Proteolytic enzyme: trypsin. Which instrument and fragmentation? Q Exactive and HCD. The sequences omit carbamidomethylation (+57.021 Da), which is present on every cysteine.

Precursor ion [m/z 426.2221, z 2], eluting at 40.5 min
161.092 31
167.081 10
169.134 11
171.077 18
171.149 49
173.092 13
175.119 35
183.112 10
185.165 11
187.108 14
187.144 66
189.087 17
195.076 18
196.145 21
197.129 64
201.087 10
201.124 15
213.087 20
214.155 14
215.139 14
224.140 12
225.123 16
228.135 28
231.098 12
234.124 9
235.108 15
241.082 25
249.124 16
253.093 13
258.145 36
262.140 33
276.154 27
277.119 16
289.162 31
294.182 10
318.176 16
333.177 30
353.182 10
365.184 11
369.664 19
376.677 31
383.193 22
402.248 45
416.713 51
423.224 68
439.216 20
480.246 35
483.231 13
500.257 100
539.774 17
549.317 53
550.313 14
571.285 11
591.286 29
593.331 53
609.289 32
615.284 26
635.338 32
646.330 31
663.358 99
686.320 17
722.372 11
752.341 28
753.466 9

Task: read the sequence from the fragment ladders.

Taking the precursor at m/z 426.2221 with its charge of 2+, we get a neutral mass of 850.430 Da.

The y-ion series, read from the C-terminus, with a start of 19.018 (water plus a proton):
y1 175.119: +156.101 = R
y2 289.162: +114.043 = N
y3 402.248: +113.086 = L/I
y4 549.317: +147.069 = F
y5 663.358: +114.041 = N
Whole peptide (MH+) minus the last y ion: 188.08 = tentatively G + M, or S + T, order unknown

Combined: (188.08 Da)NFLNR. These steps give only the mass of each gap. Each L may be isoleucine.

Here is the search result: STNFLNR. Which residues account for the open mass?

188.08: ST, 188.080 by calculation
The peptide's calculated mass is 850.430 Da.

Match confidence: secure
Peak annotations:
- 175.119: y1
- 289.162: y2
- 402.248: y3
- 549.317: y4
- 663.358: y5
- 189.087: b2
- 646.330: y5-NH3
- 171.077: b2-H2O
- 161.092: a2